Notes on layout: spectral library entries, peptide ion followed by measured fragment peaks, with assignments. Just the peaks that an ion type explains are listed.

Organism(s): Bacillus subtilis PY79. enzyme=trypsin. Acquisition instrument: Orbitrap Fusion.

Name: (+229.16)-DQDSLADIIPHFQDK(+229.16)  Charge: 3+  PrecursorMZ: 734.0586
m=974.467 h=100 "b7"
m=376.277 h=51 "y1"
m=230.171 h=42 "tag ion"
m=766.434 h=34 "y4"
m=1000.546 h=27 "y6"
m=1087.551 h=23 "b8"
m=903.491 h=22 "y5"
m=235.120 h=21 "int PH"
m=120.081 h=18 "imm F"
m=675.318 h=17 "b4"
m=619.364 h=16 "y3"
m=588.285 h=15 "b3"
m=788.403 h=13 "b5"
m=491.305 h=12 "y2"
m=110.072 h=11 "imm H"
m=859.440 h=9 "b6"
m=657.308 h=8 "b4-18"
m=1200.631 h=6 "b9"
m=183.150 h=5 "int IP-28"
m=207.125 h=5 "int PH-28"
m=770.389 h=5 "b5-18"
m=345.199 h=4 "b1"
m=760.406 h=4 "a5"
m=211.145 h=3 "int IP"
Posterior probability: 99%